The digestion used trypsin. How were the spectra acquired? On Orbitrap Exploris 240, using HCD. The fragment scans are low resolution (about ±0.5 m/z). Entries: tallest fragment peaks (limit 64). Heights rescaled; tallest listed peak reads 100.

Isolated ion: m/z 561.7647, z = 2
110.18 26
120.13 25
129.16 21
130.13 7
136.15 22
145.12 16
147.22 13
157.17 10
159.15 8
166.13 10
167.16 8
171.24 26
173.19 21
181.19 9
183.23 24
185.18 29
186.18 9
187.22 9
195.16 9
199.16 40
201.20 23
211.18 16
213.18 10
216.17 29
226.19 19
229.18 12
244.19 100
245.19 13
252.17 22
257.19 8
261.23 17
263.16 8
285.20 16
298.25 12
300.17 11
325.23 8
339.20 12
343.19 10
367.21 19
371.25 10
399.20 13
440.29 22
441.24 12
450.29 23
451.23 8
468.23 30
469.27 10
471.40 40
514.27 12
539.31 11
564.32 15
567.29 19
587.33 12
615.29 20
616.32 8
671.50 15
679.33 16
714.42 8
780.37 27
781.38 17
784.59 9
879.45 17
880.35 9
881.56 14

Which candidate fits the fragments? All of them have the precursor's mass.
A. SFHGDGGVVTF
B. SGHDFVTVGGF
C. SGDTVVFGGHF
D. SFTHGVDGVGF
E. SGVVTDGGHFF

Option: E; peptide: SGVVTDGGHFF.

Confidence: 99%
Peak annotations:
244.19,b3
216.17,a3
780.37,y7
110.18,immonium H
120.13,immonium F
450.29,y3
440.29,y8++
226.19,b3-H2O
879.45,y8
781.38,y7 13C
145.12,b2
679.33,y6
564.32,y5
166.13,y1
343.19,b4
880.35,y8 13C
325.23,b4-H2O
451.23,y3 13C